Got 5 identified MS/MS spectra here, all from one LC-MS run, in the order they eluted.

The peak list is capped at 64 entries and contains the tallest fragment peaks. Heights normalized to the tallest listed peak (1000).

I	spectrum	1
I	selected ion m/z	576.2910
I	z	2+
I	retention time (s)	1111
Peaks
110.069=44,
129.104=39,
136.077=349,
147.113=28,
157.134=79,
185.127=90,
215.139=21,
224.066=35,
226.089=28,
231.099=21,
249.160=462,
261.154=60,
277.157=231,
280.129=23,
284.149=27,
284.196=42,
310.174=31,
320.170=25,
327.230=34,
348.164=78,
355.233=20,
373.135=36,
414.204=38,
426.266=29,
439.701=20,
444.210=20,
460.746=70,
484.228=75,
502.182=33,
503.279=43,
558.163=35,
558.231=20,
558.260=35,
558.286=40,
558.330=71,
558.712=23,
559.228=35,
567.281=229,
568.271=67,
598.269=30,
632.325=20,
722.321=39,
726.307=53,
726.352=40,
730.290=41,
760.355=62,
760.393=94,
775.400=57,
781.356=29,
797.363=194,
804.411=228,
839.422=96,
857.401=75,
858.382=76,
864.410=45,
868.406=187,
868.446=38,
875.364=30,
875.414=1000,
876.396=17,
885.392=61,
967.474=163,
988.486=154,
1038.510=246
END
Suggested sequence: IAVAAQNC[+71.0371]YK, highly likely, 90% / YIDQEELNK, less likely, 5%
Different peptides fit this precursor.
Assigned peaks (first sequence): {"y_1-H2O": 129.10, "imm Y": 136.08, "y_1": 147.11, "a_2": 157.13, "b_2": 185.13, "b_3": 284.20, "y_2": 310.17, "b_4": 355.23, "b_5": 426.27, "y_3": 484.23, "prec-H2O++": 567.28, "y_4": 598.27, "y_6": 797.36, "y_7": 868.41, "y_8": 967.47, "y_9": 1038.51}

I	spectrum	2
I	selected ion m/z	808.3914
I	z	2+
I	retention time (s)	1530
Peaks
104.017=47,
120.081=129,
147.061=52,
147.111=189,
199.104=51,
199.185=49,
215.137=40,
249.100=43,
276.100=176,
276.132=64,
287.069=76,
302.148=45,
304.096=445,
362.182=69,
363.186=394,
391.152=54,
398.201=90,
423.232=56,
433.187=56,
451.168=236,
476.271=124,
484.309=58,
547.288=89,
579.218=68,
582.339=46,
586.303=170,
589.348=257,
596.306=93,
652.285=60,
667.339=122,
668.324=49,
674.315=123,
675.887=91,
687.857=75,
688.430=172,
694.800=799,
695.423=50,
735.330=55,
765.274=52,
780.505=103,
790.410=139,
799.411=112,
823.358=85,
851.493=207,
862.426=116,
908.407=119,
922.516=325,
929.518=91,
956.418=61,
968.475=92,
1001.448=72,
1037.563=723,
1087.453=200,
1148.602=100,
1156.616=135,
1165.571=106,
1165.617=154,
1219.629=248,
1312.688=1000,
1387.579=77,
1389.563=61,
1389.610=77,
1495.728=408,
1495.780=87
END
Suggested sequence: C[+71.0371]EFQDAYVLLSEK, highly likely, 90%
Assigned peaks: {"imm F": 120.08, "a_1": 147.06, "y_1": 147.11, "a_2": 276.10, "internal-FQ": 276.13, "b_2": 304.10, "y_3": 363.19, "b_3": 451.17, "y_4": 476.27, "b_4": 579.22, "y_5": 589.35, "y_6": 688.43, "b_6": 765.27, "y_7": 851.49, "y_8": 922.52, "y_9": 1037.56, "y_10-NH3": 1148.60, "y_10": 1165.62, "y_11": 1312.69}

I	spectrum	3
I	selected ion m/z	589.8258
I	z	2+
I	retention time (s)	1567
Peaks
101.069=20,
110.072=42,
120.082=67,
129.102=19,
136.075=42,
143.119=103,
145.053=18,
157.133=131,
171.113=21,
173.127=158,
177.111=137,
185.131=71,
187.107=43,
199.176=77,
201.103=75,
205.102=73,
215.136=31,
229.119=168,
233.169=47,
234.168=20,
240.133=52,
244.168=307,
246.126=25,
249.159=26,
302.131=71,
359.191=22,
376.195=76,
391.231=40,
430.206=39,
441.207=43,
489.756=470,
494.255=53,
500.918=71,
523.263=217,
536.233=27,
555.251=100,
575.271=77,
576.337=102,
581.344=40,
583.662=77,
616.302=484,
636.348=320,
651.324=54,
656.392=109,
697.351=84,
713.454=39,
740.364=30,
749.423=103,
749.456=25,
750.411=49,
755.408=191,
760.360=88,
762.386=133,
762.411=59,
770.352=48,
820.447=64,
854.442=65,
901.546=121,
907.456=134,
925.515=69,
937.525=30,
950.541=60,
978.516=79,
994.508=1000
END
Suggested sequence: AIAC[+71.0371]LLFGGSR, highly likely, 90%
Assigned peaks: {"imm F": 120.08, "a_2": 157.13, "b_2": 185.13, "y_4": 376.20, "b_4": 430.21, "y_5": 523.26, "y_6": 636.35, "b_6": 656.39, "y_7": 749.42, "y_9": 994.51}

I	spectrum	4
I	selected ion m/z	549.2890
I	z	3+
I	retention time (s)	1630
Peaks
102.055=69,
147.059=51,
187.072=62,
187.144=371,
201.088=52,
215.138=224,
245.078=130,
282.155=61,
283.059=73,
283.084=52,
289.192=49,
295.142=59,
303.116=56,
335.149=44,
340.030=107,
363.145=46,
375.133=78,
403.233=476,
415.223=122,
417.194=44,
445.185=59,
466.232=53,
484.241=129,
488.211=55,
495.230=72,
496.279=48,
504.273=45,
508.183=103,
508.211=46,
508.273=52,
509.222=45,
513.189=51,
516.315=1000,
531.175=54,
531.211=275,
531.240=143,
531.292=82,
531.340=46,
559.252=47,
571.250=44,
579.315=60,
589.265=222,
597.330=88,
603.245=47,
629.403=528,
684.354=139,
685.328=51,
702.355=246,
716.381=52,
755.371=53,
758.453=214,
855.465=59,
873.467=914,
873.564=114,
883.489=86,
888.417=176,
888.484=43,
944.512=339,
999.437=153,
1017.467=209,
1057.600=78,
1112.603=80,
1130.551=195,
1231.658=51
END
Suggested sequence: TIAEC[+71.0371]LADELINAAK, highly likely, 90%
Assigned peaks: {"imm E": 102.06, "internal-AD": 187.07, "a_2": 187.14, "internal-AE": 201.09, "b_2": 215.14, "internal-DE": 245.08, "y_3": 289.19, "y_4": 403.23, "b_4": 415.22, "y_5": 516.32, "b_5-H2O": 571.25, "b_5": 589.27, "y_6": 629.40, "b_6-H2O": 684.35, "b_6": 702.36, "y_13++": 716.38, "b_7-H2O": 755.37, "y_7": 758.45, "y_8-H2O": 855.47, "y_8": 873.47, "b_8": 888.42, "y_9": 944.51, "b_9-H2O": 999.44, "b_9": 1017.47, "y_10": 1057.60, "b_10": 1130.55, "y_11": 1231.66}

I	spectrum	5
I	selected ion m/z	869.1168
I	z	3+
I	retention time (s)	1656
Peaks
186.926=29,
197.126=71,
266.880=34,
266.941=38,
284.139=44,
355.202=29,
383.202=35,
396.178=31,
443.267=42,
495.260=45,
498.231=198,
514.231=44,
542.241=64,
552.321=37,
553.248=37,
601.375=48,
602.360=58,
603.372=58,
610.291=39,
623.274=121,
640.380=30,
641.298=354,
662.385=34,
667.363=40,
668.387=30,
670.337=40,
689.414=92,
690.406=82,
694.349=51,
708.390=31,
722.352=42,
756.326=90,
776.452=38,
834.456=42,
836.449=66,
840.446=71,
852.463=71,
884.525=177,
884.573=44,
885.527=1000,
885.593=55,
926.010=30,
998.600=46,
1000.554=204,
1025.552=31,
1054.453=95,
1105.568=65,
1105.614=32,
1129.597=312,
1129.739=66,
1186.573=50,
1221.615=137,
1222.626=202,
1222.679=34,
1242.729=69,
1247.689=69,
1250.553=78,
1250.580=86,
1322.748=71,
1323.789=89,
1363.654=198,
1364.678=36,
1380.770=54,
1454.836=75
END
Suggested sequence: EEPWVDPNSPVLLEDPVLC[+71.0371]ALAK, highly likely, 90%
Assigned peaks: {"internal-PW": 284.14, "y_8++": 443.27, "internal-PNSPV": 495.26, "b_5": 641.30, "internal-PVLC[+71.0371]AL": 668.39, "b_6": 756.33, "y_14++": 776.45, "y_8": 885.53, "y_9": 1000.55, "b_9": 1054.45, "y_10": 1129.60, "b_11": 1250.58, "b_12": 1363.65, "y_13": 1454.84}

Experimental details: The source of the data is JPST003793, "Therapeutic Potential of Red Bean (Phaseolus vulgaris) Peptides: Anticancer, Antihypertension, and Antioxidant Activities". Sample from Homo sapiens. Sample conditions: strain: SiHa (cervical carcinoma); material: cells; treatment: untreated; time: 24 h; medium: DMEM with 10% fetal bovine serum; method: nanoLC-Q-TOF shotgun proteomics. The protease here was trypsin.